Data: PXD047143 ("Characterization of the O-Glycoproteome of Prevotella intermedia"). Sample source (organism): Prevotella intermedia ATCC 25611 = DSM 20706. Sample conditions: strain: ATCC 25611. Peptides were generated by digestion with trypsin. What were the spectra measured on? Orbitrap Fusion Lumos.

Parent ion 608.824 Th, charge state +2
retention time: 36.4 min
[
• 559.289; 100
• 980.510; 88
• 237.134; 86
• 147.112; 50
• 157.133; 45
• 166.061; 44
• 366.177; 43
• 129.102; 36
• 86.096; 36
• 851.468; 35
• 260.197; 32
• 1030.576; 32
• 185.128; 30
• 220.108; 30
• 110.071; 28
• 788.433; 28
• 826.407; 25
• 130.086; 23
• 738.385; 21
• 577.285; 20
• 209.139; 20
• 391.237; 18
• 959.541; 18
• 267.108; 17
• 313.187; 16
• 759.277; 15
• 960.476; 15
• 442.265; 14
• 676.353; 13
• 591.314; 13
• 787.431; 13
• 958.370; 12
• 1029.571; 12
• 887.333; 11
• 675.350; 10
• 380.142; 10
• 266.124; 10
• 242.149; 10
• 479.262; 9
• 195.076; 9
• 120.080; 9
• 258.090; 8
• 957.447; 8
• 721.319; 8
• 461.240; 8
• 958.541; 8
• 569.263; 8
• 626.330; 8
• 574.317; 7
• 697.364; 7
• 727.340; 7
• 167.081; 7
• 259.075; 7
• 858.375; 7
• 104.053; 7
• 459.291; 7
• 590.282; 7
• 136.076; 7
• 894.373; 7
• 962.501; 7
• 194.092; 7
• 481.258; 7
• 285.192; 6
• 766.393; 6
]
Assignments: y9^2 (559.289), y8 (980.510), b2 (237.134), y1 (147.112), b3 (366.177), y1-18 (129.102), imm(L/I) (86.096), y7 (851.468), y2 (260.197), imm(H) (110.071), b7 (826.407), y1-17 (130.086), y6 (738.385), a2 (209.139), y3 (391.237), internal-HE (267.108), y5 (591.314), b4 (479.262), imm(F) (120.080), b8 (957.447), internal-ELFA (461.240), b5 (626.330), b6 (697.364), imm(M) (104.053), y8-18 (962.501)
Top hit: VHELFAEMLK
Conf.: 0.99
Modifications: none; Theoretical neutral mass: 1215.6322 Da; Cleavages seen: 9 of 9; Protein: Pyridoxal 5'-phosphate synthase subunit PdxT (pdxT, A0A0S3UJW0); Observed mass: 1215.633 Da; Stretches of unproven order: none